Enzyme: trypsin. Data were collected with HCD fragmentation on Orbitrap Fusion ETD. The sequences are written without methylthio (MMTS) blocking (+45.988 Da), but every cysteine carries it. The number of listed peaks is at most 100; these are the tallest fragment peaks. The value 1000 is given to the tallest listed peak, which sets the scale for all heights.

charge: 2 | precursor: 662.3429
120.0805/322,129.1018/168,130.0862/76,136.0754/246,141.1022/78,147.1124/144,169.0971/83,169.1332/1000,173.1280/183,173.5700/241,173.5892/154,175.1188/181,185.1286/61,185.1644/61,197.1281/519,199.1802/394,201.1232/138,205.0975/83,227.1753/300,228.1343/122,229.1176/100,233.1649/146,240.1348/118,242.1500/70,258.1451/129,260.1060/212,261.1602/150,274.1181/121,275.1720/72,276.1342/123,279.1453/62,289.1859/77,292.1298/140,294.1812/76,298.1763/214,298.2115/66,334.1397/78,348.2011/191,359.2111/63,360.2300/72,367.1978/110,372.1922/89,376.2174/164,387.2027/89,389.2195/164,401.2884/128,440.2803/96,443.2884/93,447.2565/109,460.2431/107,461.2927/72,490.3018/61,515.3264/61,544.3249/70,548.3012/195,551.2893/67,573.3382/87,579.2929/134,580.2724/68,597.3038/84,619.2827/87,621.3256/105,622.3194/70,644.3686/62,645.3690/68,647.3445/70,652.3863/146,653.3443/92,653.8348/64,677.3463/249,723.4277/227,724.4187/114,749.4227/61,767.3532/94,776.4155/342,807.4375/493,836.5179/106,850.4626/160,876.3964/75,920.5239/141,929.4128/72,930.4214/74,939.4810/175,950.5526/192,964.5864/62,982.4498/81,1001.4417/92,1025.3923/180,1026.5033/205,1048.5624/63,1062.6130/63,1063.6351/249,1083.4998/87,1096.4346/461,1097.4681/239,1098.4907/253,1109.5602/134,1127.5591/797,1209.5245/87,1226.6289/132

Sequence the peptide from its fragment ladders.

Since the precursor at m/z 662.3429 has charge 2+, its neutral mass is 1322.671 Da.

y ions read from the C-terminal end; the starting point is water plus a proton (19.018):
y1 147.1124: +128.0946 = K
y2 275.1720: +128.0596 = Q
y3 376.2174: +101.0454 = T
y4 447.2565: +71.0391 = A
y5 548.3012: +101.0447 = T
y6 677.3463: +129.0451 = E
y7 776.4155: +99.0692 = V
y8 939.4810: +163.0655 = Y
y9 1026.5033: +87.0223 = S
y10 1127.5591: +101.0558 = T
y11 1226.6289: +99.0698 = V
Subtract the last y ion from the whole peptide (MH+): 97.05 = P

b series (read from the N-terminus; start 1.007, a proton):
b2 197.1281: +196.1208 = tentatively P + V, order unknown
b3 298.1763: +101.0482 = T
b ion 647.3445: +349.1682 = a stretch of undetermined residues

Matched to PVTSYVETATQK, 1322.672 Da calc.

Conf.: 0.99
What each peak is: y1-H2O at 129.1018, y1-NH3 at 130.0862, imm Y at 136.0754, y1 at 147.1124, a2 at 169.1332, b2 at 197.1281, y2-NH3 at 258.1451, y2 at 275.1720, b3 at 298.1763, b4-H2O at 367.1978, y3 at 376.2174, y4 at 447.2565, y5 at 548.3012, b6 at 647.3445, precursor-H2O(2+) at 653.3443, precursor-NH3(2+) at 653.8348, y6 at 677.3463, y7 at 776.4155, y8 at 939.4810, y9 at 1026.5033, y10-H2O at 1109.5602, y10 at 1127.5591, y11 at 1226.6289